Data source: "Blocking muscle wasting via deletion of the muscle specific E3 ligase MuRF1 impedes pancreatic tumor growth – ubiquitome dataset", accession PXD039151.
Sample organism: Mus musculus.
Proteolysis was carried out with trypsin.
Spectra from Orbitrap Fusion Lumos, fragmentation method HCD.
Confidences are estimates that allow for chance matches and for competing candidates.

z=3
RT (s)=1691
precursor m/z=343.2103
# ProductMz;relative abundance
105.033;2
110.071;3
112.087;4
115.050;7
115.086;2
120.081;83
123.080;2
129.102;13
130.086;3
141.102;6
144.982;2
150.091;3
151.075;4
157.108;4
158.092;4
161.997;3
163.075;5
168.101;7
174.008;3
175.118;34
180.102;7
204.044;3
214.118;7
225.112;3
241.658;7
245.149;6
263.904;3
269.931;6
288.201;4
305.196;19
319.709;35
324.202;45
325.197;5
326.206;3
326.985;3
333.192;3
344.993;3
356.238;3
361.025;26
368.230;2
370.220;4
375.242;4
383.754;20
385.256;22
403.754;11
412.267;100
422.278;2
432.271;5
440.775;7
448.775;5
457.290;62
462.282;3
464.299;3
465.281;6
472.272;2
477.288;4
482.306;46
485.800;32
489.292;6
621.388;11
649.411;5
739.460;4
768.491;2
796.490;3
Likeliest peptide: FK(+114.04)RPPLR (secure, 99%)
Elemental formula: C47H78N16O10; Monoisotopic mass: 1026.6087 Da; Matched intensity: 36%; Backbone bonds with an ion: 6 of 6; Order not fixed by the main ion series: none
Assignments:
m/z 112.087: imm R-NH3
m/z 120.081: imm F
m/z 157.108: y1-H2O
m/z 158.092: y1-NH3
m/z 175.118: y1
m/z 241.658: y4^2+
m/z 288.201: y2
m/z 319.709: y5^2+
m/z 368.230: y3-NH3
m/z 385.256: y3
m/z 440.775: y6^2+
m/z 464.299: y4-H2O
m/z 465.281: y4-NH3
m/z 482.306: y4
m/z 621.388: y5-NH3